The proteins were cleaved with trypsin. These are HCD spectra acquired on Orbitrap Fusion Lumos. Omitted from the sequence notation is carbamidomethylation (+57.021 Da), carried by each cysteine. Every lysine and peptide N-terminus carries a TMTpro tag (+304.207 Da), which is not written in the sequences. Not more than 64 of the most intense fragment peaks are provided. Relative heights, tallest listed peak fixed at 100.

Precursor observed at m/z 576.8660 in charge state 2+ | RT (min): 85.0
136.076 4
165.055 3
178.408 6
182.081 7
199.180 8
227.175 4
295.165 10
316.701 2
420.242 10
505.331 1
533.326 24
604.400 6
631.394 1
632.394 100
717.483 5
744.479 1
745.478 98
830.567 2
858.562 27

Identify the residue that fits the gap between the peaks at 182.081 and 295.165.
Delta = 113.084; match: leucine or isoleucine (L/I) (residue mass 113.084).

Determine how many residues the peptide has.
7 residues.

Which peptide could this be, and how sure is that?
#1 DLVILLY	firm, 99%

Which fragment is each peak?
136.076 -> imm Y | 182.081 -> y(1) | 199.180 -> internal IL-CO | 227.175 -> internal IL | 295.165 -> y(2) | 420.242 -> b(1) | 505.331 -> a(2) | 533.326 -> b(2) | 604.400 -> a(3) | 632.394 -> b(3) | 717.483 -> a(4) | 745.478 -> b(4) | 830.567 -> a(5) | 858.562 -> b(5)

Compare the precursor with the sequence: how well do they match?
The calculated m/z is 576.8636, so the error is +4.2 ppm.

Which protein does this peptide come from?
Putative heat shock protein HSP 90-alpha A4 (HSP90AA4P, Q58FG1), residues 349 to 355; it is shared, with other genes numbering 1.